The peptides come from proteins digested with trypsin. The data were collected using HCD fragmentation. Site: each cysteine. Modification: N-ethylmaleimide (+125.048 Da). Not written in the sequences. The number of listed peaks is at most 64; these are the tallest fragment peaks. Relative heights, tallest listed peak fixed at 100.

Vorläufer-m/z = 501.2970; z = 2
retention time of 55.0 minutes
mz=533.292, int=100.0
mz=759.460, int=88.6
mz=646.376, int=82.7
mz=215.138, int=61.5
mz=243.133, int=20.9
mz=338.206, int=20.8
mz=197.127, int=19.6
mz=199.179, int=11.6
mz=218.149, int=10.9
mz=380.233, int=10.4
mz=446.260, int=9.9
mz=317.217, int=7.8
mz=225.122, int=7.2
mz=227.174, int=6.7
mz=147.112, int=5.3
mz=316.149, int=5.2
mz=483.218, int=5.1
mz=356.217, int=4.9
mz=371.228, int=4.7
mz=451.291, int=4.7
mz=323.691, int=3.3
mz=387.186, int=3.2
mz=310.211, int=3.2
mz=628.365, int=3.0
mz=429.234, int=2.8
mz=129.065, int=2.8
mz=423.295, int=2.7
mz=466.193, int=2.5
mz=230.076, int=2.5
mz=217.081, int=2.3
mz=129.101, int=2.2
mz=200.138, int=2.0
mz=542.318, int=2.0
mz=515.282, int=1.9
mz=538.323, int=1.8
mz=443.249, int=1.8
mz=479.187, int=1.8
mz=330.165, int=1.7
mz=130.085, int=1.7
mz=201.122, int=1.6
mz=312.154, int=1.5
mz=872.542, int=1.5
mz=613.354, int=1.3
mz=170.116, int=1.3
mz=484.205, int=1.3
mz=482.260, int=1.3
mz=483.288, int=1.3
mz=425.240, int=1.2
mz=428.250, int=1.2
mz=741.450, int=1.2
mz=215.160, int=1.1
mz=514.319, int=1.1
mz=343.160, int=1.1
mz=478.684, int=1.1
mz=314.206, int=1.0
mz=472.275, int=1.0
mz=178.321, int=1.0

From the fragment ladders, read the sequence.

The precursor ion at m/z 501.2970 carries charge 2+, so its neutral mass is 1000.579 Da.

Starting from water plus a proton (19.018), the y series reads from the C-terminus:
y1 147.112: +128.094 = K
y2 218.149: +71.037 = A
y3 317.217: +99.068 = V
y4 446.260: +129.043 = E
y5 533.292: +87.032 = S
y6 646.376: +113.084 = L/I
y7 759.460: +113.084 = L/I
y8 872.542: +113.082 = L/I
Remaining mass between the last y ion and MH+: 129.04 = E

b series from the N-terminal end, starting value H+ (1.007):
b2 243.133: +242.126 = a gap that could be E + L/I, or K + N
b3 356.217: +113.084 = L/I

For the matched peptide, EILLSEVAK, the calculated mass is 1000.580 Da. Telling L from I takes more than these masses.

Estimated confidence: confident, 99%
Fragment assignments: 129.101 (y1-18), 130.085 (y1-17), 147.112 (y1), 199.179 (internal-IL-28), 200.138 (y2-18), 201.122 (y2-17), 215.138 (a2), 217.081 (internal-SE), 218.149 (y2), 225.122 (b2-18), 227.174 (internal-IL), 243.133 (b2), 312.154 (internal-LSE-18), 314.206 (internal-LLS), 316.149 (internal-SEV), 317.217 (y3), 323.691 (y6^2), 330.165 (internal-LSE), 338.206 (b3-18), 356.217 (b3), 371.228 (y7-18^2), 380.233 (y7^2), 387.186 (internal-SEVA), 428.250 (y4-18), 429.234 (y4-17), 443.249 (internal-LLSE), 446.260 (y4), 451.291 (b4-18), 515.282 (y5-18), 533.292 (y5), 538.323 (b5-18), 628.365 (y6-18), 646.376 (y6), 741.450 (y7-18), 759.460 (y7), 872.542 (y8)